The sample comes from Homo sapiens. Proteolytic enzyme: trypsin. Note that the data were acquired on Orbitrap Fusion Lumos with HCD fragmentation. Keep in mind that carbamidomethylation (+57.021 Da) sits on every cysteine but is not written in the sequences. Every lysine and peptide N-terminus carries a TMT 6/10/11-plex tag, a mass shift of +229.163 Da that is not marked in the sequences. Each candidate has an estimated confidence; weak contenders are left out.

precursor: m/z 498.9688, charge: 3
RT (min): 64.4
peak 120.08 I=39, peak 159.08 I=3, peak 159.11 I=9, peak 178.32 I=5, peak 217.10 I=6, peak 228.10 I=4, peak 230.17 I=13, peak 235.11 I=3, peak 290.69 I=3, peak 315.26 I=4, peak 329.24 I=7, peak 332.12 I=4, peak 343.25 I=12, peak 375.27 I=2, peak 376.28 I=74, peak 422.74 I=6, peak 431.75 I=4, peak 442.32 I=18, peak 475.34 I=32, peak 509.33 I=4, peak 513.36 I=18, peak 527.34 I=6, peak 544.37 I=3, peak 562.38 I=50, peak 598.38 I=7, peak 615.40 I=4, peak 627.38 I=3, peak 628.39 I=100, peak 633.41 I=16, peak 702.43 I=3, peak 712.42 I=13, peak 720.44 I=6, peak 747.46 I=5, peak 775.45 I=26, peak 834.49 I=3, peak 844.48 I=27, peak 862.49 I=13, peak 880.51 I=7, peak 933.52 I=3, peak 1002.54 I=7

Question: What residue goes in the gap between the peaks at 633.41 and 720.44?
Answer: Gap of 87.03 observed, consistent with residue mass 87.03 for serine (S).

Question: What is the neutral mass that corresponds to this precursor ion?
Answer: With 1.00728 as the proton mass, (m/z − 1.00728) × 3 = 1493.885 Da.

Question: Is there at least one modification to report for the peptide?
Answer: No.

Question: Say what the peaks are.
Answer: 120.08 = Imm-F | 159.08 = internal SA | 217.10 = internal FS-H2O | 230.17 = intact tag | 235.11 = internal FS | 315.26 = a1 | 343.25 = b1 | 376.28 = y1 | 442.32 = b2 | 475.34 = y2 | 513.36 = b3 | 544.37 = y3-H2O | 562.38 = y3 | 615.40 = y4-H2O | 628.39 = b4 | 633.41 = y4 | 702.43 = y5-H2O | 720.44 = y5 | 747.46 = a5 | 775.45 = b5 | 834.49 = a6 | 844.48 = b6-H2O | 862.49 = b6 | 933.52 = b7 | 1002.54 = b8-H2O

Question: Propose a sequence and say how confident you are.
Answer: IVADFSASVK, 0.99